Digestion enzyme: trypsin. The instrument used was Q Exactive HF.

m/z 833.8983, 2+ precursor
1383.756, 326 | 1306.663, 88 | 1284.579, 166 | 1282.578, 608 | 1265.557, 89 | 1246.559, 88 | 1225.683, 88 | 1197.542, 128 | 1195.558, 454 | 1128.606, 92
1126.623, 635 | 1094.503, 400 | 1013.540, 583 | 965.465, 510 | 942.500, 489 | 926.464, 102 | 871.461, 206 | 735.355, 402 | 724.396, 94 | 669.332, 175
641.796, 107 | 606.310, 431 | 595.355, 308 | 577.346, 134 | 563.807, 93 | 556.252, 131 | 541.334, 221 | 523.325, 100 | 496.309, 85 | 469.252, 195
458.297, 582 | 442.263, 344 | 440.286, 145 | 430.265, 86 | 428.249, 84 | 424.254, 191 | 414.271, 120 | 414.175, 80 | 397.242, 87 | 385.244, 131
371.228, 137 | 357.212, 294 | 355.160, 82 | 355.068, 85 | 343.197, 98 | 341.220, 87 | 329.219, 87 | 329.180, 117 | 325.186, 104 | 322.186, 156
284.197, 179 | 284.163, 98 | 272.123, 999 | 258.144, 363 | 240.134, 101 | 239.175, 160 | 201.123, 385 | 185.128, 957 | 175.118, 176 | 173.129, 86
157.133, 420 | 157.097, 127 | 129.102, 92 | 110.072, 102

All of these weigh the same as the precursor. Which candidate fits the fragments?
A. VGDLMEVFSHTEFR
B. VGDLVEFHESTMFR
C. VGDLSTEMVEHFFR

VGDLSTEMVEHFFR, candidate C. b and y ions matched to peaks: 6 for A, 6 for B and 12 for C.

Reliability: 0.99
Fragment annotation: y1 +R = 175.118; y2 +F = 322.186; y3 +F = 469.252; y4 +H = 606.310; y5 +E = 735.355; y7 +MV = 965.465; y8 +E = 1094.503; y9 +T = 1195.558; y10 +S = 1282.578; y10(2+) = 641.796; b2 +VG = 157.097; b3 +D = 272.123; y10-17 = 1265.557; a2 = 129.102; internal EHF = 414.175; Imm-H = 110.072
Probably mixed in: ALVTGVLAAFEHPTLK/2 at m/z 833.98, with b2 = 185.128; b3 = 284.197; b4 = 385.244; b5 = 442.263; y4 = 458.297; b6 = 541.334; y5 = 595.355; y6 = 724.396; y7 = 871.461; y8 = 942.500; y9 = 1013.540; y10 = 1126.623; y11 = 1225.683; y13 = 1383.756